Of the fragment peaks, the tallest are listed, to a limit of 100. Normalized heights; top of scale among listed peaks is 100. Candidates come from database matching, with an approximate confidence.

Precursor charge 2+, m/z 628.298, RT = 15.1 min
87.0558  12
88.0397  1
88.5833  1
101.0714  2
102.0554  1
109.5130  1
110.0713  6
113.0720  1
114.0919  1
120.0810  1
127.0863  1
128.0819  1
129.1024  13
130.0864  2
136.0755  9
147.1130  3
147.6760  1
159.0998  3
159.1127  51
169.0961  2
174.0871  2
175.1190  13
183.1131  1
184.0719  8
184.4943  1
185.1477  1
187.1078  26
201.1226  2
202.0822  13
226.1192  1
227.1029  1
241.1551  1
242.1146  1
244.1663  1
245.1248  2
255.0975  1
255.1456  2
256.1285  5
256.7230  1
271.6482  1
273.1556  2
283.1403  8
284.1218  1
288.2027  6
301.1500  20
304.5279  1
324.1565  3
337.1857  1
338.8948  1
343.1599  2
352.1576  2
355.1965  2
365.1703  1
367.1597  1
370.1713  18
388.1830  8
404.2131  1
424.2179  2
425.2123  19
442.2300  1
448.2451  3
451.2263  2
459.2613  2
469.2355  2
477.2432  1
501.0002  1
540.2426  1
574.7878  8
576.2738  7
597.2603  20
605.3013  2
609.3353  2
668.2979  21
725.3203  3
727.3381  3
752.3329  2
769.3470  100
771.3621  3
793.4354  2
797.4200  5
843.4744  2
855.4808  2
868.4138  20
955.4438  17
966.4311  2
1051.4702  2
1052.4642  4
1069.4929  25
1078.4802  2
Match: SVNSVTAGDYSR
Assignment confidence: 0.99
Molecular formula: C51H82N16O21; Share of listed intensity explained: 78%; Backbone bonds with an ion: 9 of 11; From protein: Translin (TSN, Q15631); Location: 155-166; Organism: Homo sapiens; Observed mass: 1254.581 Da; Order not fixed by the main ion series: S1-V2, Y10-S11
Annotated peaks: [(175.1190, "y1"), (425.2123, "y3"), (540.2426, "y4"), (597.2603, "y5"), (668.2979, "y6"), (769.3470, "y7"), (868.4138, "y8"), (955.4438, "y9"), (1069.4929, "y10"), (187.1078, "b2"), (301.1500, "b3"), (388.1830, "b4"), (245.1248, "y2-NH3"), (1051.4702, "y10-H2O"), (1052.4642, "y10-NH3"), (576.2738, "y11-NH3++"), (169.0961, "b2-H2O"), (283.1403, "b3-H2O"), (284.1218, "b3-NH3"), (370.1713, "b4-H2O"), (469.2355, "b5-H2O"), (159.1127, "a2"), (273.1556, "a3"), (174.0871, "int. NS-CO"), (183.1131, "int. VT-H2O"), (184.0719, "int. NS-H2O"), (201.1226, "int. VT"), (202.0822, "int. NS"), (87.0558, "imm. N"), (88.0397, "imm. D"), (136.0755, "imm. Y")]

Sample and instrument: The sample is from Homo sapiens. Sample conditions: run type: fraction series; strain: MHCC97H; material: cells; health: hepatocellular carcinoma; method: Q Exactive, data-dependent LC-MS/MS; fraction: fraction 20. Dissociation method: HCD.